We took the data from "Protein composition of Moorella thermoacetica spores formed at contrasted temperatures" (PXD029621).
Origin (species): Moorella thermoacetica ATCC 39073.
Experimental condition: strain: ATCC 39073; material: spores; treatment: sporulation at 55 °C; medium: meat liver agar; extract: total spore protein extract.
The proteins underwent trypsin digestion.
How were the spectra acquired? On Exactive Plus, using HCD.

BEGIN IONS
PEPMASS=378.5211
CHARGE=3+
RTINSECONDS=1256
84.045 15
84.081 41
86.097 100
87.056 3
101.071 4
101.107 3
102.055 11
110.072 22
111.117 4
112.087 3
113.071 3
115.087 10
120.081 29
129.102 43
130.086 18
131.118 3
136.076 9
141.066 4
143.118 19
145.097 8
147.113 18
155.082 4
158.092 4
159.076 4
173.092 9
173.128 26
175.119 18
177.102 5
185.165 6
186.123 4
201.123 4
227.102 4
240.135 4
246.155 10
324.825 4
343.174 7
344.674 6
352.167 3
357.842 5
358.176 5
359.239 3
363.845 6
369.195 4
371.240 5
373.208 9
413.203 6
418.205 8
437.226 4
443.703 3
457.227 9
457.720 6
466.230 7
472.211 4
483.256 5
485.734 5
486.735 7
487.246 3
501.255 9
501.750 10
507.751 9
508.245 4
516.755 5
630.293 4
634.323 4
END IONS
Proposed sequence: SLTAAC(cam)M(ox)VHK 80%
Matched peaks:
| m/z | ion |
|---|---|
| 84.081 | K-NH3 immonium |
| 86.097 | L/I immonium |
| 101.107 | K immonium |
| 110.072 | H immonium |
| 129.102 | y1-H2O |
| 130.086 | y1-NH3 |
| 147.113 | y1 |
| 173.128 | a2 |
| 201.123 | b2 |
| 373.208 | b4 |